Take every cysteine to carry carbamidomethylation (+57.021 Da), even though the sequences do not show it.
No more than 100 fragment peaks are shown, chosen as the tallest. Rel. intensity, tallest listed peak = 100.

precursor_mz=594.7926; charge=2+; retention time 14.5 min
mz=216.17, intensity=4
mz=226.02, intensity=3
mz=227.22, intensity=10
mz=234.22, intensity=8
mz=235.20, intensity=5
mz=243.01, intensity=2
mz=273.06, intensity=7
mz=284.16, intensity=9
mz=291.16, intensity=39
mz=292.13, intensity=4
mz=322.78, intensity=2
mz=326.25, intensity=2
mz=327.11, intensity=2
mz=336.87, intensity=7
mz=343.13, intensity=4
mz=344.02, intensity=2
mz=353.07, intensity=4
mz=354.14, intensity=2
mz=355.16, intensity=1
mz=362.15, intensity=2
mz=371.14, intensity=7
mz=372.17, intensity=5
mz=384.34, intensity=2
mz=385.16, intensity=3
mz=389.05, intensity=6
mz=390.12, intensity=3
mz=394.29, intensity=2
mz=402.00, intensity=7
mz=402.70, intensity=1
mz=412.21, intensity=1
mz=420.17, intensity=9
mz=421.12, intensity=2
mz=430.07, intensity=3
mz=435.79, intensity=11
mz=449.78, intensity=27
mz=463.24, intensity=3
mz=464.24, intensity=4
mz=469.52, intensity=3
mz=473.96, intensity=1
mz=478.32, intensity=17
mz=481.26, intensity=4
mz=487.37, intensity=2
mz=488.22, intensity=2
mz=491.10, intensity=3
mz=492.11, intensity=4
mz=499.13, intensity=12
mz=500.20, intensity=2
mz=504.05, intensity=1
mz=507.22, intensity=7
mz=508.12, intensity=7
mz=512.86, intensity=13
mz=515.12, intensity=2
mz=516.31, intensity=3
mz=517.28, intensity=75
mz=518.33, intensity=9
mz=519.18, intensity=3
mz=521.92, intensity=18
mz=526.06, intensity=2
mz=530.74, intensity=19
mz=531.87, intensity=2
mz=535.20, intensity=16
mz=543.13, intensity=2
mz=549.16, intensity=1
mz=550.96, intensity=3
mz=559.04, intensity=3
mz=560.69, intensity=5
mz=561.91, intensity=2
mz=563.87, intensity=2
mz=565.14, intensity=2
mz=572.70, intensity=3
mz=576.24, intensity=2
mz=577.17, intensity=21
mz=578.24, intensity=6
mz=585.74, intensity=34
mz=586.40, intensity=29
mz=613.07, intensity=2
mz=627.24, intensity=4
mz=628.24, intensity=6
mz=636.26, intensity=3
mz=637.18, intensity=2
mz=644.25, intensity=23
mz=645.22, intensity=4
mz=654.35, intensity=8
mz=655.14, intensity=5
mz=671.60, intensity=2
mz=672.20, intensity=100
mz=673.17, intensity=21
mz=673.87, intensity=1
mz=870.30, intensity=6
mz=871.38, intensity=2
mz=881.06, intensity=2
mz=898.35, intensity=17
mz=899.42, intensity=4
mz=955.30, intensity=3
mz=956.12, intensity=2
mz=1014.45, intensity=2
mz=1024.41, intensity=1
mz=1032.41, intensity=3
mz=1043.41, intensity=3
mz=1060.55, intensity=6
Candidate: RNTYHPEGSK (99%)
PTMs: none
Calculated monoisotopic mass: 1187.5683 Da
Explained intensity: 52%
Cleavages seen: 7 of 9
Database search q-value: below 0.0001
Protein match: Uncharacterized protein YjcH (yjcH, O31630)
Protein positions: 85-94
Interpreted peaks: 216.17 -> y2-18, 234.22 -> y2, 291.16 -> y3, 420.17 -> y4, 421.12 -> y4 iso1, 449.78 -> b7^2+, 478.32 -> b8^2+, 507.22 -> a4, 517.28 -> y5, 518.33 -> y5 iso1, 521.92 -> b9^2+, 535.20 -> b4, 585.74 -> precursor-18^2+, 636.26 -> y6-18, 672.20 -> b5, 673.17 -> b5 iso1, 898.35 -> b7, 899.42 -> b7 iso1, 1032.41 -> y9

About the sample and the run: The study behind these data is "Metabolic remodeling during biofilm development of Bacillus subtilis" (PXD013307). Species sampled: Bacillus subtilis subsp. subtilis NCIB 3610 = ATCC 6051 = DSM 10. Sample details: strain: NCIB 3610; material: pellicle biofilm cells; time: 28 h. The protease here was trypsin. The peptide ions were fragmented by HCD. MS2 resolution: low (0.5 m/z tolerance).